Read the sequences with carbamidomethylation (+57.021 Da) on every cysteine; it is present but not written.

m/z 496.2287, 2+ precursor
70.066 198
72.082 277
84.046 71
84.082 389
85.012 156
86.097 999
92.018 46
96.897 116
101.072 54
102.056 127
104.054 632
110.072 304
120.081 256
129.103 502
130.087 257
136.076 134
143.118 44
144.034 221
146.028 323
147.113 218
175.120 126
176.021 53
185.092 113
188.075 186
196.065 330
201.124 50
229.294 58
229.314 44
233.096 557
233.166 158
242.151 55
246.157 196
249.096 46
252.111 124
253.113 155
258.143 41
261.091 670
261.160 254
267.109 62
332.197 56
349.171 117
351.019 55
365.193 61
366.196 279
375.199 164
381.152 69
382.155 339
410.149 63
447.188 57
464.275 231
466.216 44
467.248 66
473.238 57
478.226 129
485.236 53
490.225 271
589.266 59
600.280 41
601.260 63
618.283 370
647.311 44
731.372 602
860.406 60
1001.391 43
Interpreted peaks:
  175.120 y1
  246.157 y2
  375.199 y3
  490.225 y4
  618.283 y5
  731.372 y6
  860.406 y7
  261.091 b2
  600.280 y5-18
  601.260 y5-17
  233.096 a2
  84.046 imm(E-18)
  86.097 imm(L/I)
  101.072 imm(Q)
  102.056 imm(E)
  104.054 imm(M)
Likeliest peptide: MELQDQ[+0.9840]AR, confident
Precursor mass error: -1.2 ppm
Explained intensity: 42%
Bonds covered: 7 of 7
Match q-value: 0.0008
Protein: Acyl-CoA dehydrogenase family member 11 (Acad11, Q80XL6)
Location: 766-773
Organism: Mus musculus

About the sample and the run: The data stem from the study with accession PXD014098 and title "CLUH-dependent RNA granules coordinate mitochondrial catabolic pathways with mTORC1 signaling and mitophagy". The material is from Mus musculus. Experimental condition: material: primary hepatocytes; genotype: liver-specific Cluh knockout. Proteolysis was carried out with trypsin. Acquisition: HCD on Q Exactive.